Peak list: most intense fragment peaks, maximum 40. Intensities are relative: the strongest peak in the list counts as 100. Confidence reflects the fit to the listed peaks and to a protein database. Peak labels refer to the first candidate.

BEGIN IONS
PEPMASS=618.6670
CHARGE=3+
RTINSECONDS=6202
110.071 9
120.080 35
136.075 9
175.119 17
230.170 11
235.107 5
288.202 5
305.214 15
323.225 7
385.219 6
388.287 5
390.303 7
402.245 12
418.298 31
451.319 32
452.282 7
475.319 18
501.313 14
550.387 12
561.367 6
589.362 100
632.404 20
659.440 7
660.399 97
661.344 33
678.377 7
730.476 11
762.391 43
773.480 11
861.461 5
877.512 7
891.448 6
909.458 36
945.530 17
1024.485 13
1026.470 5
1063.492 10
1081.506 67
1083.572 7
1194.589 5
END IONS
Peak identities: {"F immonium": 120.08, "y1": 175.12, "y2": 288.20, "tag ion": 305.21, "y3-NH3": 385.22, "a1": 390.30, "y3": 402.25, "b1": 418.30, "b2": 475.32, "y4": 501.31, "a3": 561.37, "b3": 589.36, "a4": 632.40, "b4": 660.40, "y5": 661.34, "y6": 762.39, "b5": 773.48, "y7-H2O": 891.45, "y7": 909.46, "b7": 945.53, "y8": 1024.49, "y9-H2O": 1063.49, "y9": 1081.51, "y10": 1194.59}
Hits:
* [+304.2071]-LGNALGDFTC[+57.0215]VNIR (99%)
Mods: a TMTpro tag on the N-terminus and carbamidomethylation on C10
Molecular formula: C74[13C]7H133N21[15N]2O24S
Calculated monoisotopic mass: 1852.9790 Da
Share of listed intensity explained: 81%
Cleavages seen: 13 of 13
Protein match: F-box/WD repeat-containing protein 8 (Fbxw8, Q8BIA4)
Precursor neutral mass: 1852.979 Da
Order not shown by the fragments: none

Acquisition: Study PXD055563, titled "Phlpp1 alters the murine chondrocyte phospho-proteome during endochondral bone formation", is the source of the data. Species: Mus musculus. The sample: material: chondrocytes; extract: total protein (unenriched); fraction: 12. Peptides were generated by digestion with trypsin. The instrument in this experiment was Orbitrap Fusion Lumos.